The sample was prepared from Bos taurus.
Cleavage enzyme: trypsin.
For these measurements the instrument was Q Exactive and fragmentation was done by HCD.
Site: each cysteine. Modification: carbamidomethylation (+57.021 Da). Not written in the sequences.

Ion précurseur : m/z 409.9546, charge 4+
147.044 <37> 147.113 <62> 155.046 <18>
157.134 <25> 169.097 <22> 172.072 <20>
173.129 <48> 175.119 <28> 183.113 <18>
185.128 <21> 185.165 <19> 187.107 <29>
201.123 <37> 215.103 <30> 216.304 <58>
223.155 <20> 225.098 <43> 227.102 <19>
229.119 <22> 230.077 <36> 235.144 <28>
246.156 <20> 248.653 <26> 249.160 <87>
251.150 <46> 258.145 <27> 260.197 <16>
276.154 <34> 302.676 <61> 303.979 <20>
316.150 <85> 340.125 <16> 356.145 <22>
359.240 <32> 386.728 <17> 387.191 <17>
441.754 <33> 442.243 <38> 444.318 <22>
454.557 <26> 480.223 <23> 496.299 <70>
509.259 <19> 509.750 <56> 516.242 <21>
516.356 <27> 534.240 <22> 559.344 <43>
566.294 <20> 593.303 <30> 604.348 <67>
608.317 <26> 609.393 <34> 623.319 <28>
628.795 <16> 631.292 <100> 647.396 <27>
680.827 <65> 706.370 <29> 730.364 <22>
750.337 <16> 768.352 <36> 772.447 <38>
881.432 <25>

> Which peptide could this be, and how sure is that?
{"YLDNIHLHPEEEK": 0.99}

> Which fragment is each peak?
m/z 147.113: y1
m/z 276.154: y2
m/z 534.240: y4
m/z 631.292: y5
m/z 316.150: y5^2
m/z 768.352: y6
m/z 881.432: y7
m/z 509.750: y8^2
m/z 566.294: y9^2
m/z 623.319: y10^2
m/z 680.827: y11^2
m/z 454.557: b11^3
m/z 258.145: y2-H2O
m/z 387.191: y3-H2O
m/z 750.337: y6-H2O
m/z 249.160: a2
m/z 356.145: int. PEE
m/z 480.223: int. DNIH

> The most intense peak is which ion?
m/z 631.292, ion y5, the last 5 residues (PEEEK), charge 1+.